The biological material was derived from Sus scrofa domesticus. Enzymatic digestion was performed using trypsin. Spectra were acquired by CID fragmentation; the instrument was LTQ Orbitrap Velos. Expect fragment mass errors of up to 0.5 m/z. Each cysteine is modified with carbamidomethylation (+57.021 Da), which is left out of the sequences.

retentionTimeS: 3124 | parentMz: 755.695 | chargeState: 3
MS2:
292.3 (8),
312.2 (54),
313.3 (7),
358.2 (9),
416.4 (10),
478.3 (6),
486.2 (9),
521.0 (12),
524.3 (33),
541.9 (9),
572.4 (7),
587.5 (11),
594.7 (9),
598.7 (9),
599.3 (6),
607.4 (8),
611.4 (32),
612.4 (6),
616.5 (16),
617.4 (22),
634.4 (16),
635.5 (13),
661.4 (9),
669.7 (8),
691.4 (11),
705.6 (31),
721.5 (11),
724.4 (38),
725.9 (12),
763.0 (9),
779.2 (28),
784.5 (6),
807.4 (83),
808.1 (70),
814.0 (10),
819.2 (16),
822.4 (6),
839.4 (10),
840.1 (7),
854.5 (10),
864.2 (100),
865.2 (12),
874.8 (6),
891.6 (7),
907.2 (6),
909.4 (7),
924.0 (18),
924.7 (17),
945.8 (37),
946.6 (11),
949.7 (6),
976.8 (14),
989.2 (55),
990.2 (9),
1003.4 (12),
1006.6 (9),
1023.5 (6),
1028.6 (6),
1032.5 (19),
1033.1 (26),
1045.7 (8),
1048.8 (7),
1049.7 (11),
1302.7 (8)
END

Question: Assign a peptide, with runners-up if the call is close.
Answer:
1) SNSSYLGFAEEEKVLSPDHR (confidence 99%)

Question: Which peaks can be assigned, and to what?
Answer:
312.2	y2
358.2	b4-18
524.3	y4
611.4	y5
612.4	y5 M+1
634.4	b6-18
691.4	b7-18
705.6	y12^2+
724.4	y6
779.2	y13^2+
807.4	y14^2+
819.2	b15-18^2+
839.4	b8-17
864.2	y15^2+
909.4	b9-18
945.8	y16^2+
989.2	y17^2+
1023.5	y18-18^2+
1032.5	y18^2+

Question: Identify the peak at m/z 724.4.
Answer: What appears at m/z 724.4 is y6, namely the last 6 residues (LSPDHR), charge 1+.

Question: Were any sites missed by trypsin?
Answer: The number of missed sites is 1: after K13.

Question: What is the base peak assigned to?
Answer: Peak m/z 864.2 -> y15^2+: the last 15 residues (LGFAEEEKVLSPDHR), charge 2+.